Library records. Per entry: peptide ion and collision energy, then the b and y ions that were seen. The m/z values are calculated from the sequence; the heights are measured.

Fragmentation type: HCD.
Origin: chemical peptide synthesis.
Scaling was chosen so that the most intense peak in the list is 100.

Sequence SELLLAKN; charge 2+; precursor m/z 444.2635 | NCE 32
  133.061 [11] <y1>
  217.082 [100] <b2>
  261.156 [41] <y2>
  330.166 [35] <b3>
  332.193 [34] <y3>
  443.250 [5] <b4>
  445.277 [39] <y4>
  558.361 [28] <y5>
  671.445 [22] <y6>

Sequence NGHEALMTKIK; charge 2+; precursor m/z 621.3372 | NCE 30
  147.113 [25] <y1>
  260.197 [24] <y2>
  309.131 [32] <b3>
  388.292 [7] <y3>
  438.173 [23] <b4>
  489.340 [9] <y4>
  491.742 [5] <b9++>
  509.210 [15] <b5>
  535.805 [100] <y9++>
  548.284 [18] <b10++>
  564.316 [28] <y10++>
  620.380 [12] <y5>
  622.294 [21] <b6>
  733.464 [17] <y6>
  753.335 [19] <b7>
  804.501 [38] <y7>
  854.383 [18] <b8>
  933.544 [48] <y8>
  982.477 [12] <b9>
  1070.603 [4] <y9>
  1095.562 [7] <b10>

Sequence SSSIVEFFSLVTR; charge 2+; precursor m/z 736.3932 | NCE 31
  175.071 [5] <b2>
  175.119 [5] <y1>
  262.103 [14] <b3>
  276.167 [10] <y2>
  375.187 [15] <b4>
  375.235 [9] <y3>
  474.256 [5] <b5>
  488.319 [8] <y4>
  549.303 [1] <y9++>
  575.351 [23] <y5>
  603.298 [2] <b6>
  722.420 [40] <y6>
  750.367 [1] <b7>
  869.488 [59] <y7>
  998.531 [100] <y8>
  1097.599 [87] <y9>
  1210.683 [7] <y10>
  1297.715 [4] <y11>

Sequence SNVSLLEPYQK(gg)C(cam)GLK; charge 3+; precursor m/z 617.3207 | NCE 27
  147.113 [8] <y1>
  159.113 [1] <y3++>
  202.082 [98] <b2>
  260.197 [1] <y2>
  301.151 [16] <b3>
  317.218 [4] <y3>
  388.183 [3] <b4>
  424.226 [2] <y6++>
  477.249 [10] <y4>
  501.267 [2] <b5>
  505.758 [1] <y7++>
  554.284 [100] <y8++>
  614.351 [3] <b6>
  618.806 [14] <y9++>
  675.348 [24] <y10++>
  719.387 [12] <y5>
  731.890 [24] <y11++>
  743.393 [2] <b7>
  775.406 [48] <y12++>
  824.940 [22] <y13++>
  847.445 [12] <y6>
  881.961 [2] <y14++>
  1010.509 [5] <y7>
  1107.562 [83] <y8>
  1236.604 [16] <y9>
  1349.688 [5] <y10>